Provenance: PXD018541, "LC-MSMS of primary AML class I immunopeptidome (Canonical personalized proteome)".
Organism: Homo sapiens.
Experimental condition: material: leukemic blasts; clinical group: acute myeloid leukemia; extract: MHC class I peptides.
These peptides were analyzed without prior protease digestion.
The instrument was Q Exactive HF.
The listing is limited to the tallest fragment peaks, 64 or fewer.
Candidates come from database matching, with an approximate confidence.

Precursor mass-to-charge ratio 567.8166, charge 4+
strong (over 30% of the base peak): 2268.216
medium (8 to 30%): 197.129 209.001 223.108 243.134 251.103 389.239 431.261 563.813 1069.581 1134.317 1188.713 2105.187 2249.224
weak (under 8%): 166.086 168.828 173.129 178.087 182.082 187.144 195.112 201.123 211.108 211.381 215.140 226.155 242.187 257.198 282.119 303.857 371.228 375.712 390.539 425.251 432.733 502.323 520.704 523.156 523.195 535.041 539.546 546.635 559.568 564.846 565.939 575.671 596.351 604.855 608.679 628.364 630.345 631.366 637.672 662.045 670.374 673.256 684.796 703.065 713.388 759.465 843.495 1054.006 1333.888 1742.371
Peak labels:
- 389.239: y3+ +KEL
- 502.323: y4+ +L
- 631.366: y5+ +E
- 759.465: y6+ +K
- 1188.713: y10+
- 2105.187: y18+
- 251.103: b2+ +YS
- 375.712: b6++
- 432.733: b7++ +N
- 546.635: b14+++
- 243.134: y2-H2O+
- 371.228: y3-H2O+
- 223.108: a2+
Candidate: YSKKDKNTDTLSKKELKEL - high, 99%
Modified residues: none; Formula: C99H170N26O34; Mass error: +0.0 ppm; Matched intensity: 24%; Bond coverage: 9 of 18; Protein: Filaggrin (FLG, P20930); Residues: 18-36; Taxon: Homo sapiens; Measured neutral mass: 2267.237 Da